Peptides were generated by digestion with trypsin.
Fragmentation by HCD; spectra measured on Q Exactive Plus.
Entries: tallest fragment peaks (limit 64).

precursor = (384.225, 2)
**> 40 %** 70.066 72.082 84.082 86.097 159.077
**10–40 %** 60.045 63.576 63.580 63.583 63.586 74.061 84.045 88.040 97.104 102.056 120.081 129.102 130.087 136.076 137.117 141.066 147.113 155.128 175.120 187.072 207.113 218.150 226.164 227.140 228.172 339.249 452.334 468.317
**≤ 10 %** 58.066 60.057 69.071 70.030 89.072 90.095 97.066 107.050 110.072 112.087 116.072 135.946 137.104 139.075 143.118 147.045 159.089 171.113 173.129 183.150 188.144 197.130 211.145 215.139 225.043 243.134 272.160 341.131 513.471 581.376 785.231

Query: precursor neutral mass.
The calculation (m/z − 1.00728) × 2 returns 766.435 Da.

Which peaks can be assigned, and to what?
- 155.128: y1
- 226.164: y2
- 339.249: y3
- 452.334: y4
- 581.376: y5
- 187.072: b2
- 137.117: y1-H2O
- 88.040: a1
- 159.077: a2
- 84.045: immonium E-H2O
- 86.097: immonium L/I
- 102.056: immonium E

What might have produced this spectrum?
DAEILAK[Label:13C(6)15N(2)]
Certainty: almost certain
Next best: none in contention

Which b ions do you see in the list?
b2.